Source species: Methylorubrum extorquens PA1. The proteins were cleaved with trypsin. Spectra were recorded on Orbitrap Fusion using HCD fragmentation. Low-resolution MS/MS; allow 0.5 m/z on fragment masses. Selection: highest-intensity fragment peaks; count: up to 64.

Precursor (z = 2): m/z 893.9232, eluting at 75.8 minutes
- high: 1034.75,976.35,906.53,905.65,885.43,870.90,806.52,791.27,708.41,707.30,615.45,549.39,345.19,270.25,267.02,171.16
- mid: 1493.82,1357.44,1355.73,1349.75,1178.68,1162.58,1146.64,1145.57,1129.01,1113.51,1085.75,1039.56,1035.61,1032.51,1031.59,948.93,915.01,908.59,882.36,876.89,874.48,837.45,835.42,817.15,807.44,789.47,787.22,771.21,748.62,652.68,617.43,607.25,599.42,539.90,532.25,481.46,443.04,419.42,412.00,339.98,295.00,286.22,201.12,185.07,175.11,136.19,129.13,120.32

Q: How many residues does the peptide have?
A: Length: 16 residues.

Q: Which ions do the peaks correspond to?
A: y(1) +R = 175.11; y(5) = 549.39; y(7) +GT = 707.30; y(8) +V = 806.52; y(9) +V = 905.65; y(10) +E = 1034.75; y(11) +Q = 1162.58; b(2) +FF = 295.00; b(7) = 882.36; y(5)-NH3 = 532.25; y(8)-NH3 = 789.47; y(11)-NH3 = 1145.57; b(5)-H2O = 607.25; a(2) = 267.02; y(8) M+1 = 807.44; y(10) M+1 = 1035.61

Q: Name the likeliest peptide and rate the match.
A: FFGSWQEVVGTSETGR
Match confidence: 99%
Runners-up: none

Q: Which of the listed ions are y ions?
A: y1, y5, y7, y8, y9, y10 and y11.

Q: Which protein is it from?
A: Histidine--tRNA ligase (hisS, A0AAX3WJ73), residues 262 to 277.

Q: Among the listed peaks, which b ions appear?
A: b2 and b7.

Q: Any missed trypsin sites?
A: Count: 0.